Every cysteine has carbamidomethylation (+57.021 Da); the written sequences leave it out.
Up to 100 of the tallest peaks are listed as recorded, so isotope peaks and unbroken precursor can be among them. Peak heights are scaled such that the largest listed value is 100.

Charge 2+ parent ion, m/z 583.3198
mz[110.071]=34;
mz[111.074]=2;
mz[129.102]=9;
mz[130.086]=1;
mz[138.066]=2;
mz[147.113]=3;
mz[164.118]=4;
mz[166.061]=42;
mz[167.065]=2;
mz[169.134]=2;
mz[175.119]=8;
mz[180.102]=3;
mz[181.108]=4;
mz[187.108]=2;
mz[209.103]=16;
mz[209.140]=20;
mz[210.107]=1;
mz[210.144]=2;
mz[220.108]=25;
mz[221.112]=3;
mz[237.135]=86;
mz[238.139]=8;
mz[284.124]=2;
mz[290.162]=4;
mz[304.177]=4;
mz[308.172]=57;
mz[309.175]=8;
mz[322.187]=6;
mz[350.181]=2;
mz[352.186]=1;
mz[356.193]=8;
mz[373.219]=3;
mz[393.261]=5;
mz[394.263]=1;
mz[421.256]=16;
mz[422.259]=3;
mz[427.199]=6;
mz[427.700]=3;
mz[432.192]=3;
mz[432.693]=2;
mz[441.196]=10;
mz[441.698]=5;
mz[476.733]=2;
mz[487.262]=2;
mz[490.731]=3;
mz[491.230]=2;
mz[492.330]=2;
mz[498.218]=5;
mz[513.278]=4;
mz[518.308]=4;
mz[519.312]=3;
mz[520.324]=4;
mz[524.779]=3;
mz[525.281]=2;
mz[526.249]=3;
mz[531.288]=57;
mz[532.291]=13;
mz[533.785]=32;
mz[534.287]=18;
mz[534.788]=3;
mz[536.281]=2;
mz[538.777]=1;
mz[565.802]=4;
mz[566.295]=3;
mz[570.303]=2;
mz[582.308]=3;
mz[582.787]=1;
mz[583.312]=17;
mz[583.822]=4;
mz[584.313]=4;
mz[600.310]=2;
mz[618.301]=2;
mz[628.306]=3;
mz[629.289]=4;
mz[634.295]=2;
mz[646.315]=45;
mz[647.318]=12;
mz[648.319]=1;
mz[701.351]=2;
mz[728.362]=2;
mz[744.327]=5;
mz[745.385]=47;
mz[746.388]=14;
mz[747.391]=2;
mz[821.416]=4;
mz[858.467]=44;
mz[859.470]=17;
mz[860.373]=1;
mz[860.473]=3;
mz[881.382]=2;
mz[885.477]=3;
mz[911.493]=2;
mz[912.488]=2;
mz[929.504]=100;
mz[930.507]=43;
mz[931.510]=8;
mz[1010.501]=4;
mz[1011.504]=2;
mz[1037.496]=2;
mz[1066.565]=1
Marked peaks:
y1 +R	175.12
y3 +PT	373.22
y5 +GT	531.29
y6 +N[Deamidated]	646.32
y7 +V	745.39
y8 +I	858.47
y9 +A	929.50
y10 +H	1066.57
y10++	533.79
b2 +VH	237.14
b3 +A	308.17
b4 +I	421.26
b5 +V	520.32
y3-NH3	356.19
y5-H2O	513.28
y6-H2O	628.31
y6-NH3	629.29
y7-NH3	728.36
y9-H2O	911.49
y10-H2O++	524.78
b3-H2O	290.16
b10-H2O++	487.26
a2	209.14
a4	393.26
a5	492.33
int. HA-CO	181.11
int. HA	209.10
int. HAI	322.19
H immonium	110.07
H immonium 13C	111.07
int. HA 13C	210.11
a2 13C	210.14
b2 13C	238.14
b3 13C	309.18
a4 13C	394.26
b4 13C	422.26
y10-H2O++ 13C	525.28
y5 13C	532.29
y10++ 13C	534.29
y10++ 13C2	534.79
y6 13C	647.32
y6 13C2	648.32
y7 13C	746.39
y7 13C2	747.39
y8 13C	859.47
y8 13C2	860.47
y9 13C	930.51
y9 13C2	931.51
Proposed peptide: VHAIVN[Deamidated]GTPTR (firm, 99%)
Formula: C50H84N16O16
Share of listed intensity explained: 77%
Bonds covered: 8 of 10
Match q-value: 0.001

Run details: Cleavage enzyme: trypsin. MS2 spectra: HCD, acquired on Orbitrap Exploris 480.